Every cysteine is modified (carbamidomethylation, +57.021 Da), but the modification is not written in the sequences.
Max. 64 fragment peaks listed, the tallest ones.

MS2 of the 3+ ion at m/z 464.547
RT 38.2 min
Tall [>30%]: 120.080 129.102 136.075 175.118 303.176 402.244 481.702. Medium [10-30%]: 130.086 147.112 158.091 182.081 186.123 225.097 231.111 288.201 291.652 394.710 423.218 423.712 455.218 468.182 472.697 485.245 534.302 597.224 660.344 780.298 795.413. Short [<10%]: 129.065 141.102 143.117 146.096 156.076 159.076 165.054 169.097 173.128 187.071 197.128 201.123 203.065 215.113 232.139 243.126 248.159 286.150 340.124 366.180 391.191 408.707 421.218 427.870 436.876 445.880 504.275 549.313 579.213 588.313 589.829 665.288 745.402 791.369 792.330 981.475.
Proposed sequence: HSDAGEYT[Dehydrated]FVAGR 85%
Chemical formula: C61H86N18O20
Calculated mass: 1390.6266 Da
Protein match: Titin (Ttn, A2ASS6)
Position in protein: 3218-3230
Species: Mus musculus
Order not shown by the fragments: H1-S2, Y7-T8
Matched peaks:
* 136.075 = immonium Y
* 303.176 = y3+
* 402.244 = y4+
* 120.080 = immonium F
* 175.118 = y1+
* 795.413 = y7+
* 597.224 = b6+
* 468.182 = b5+
* 225.097 = b2+
* 158.091 = y1-NH3+
* 231.111 = int T[Dehydrated]F
* 232.139 = y2+
* 203.065 = int SD
* 549.313 = y5+
* 981.475 = y9+
* 187.071 = int DA
* 579.213 = b6-H2O+
* 340.124 = b3+
* 159.076 = int DA-CO
* 286.150 = y3-NH3+
* 215.113 = y2-NH3+
* 129.065 = int AG

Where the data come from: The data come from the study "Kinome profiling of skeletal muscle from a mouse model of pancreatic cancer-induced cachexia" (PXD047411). Sampled organism(s): Mus musculus. Sample details: strain: C57BL/6J; material: quadriceps muscle; extract: multiplexed kinase inhibitor bead enrichment. The proteins had been digested by trypsin. The instrument in this experiment was Q Exactive HF; ions were fragmented by HCD.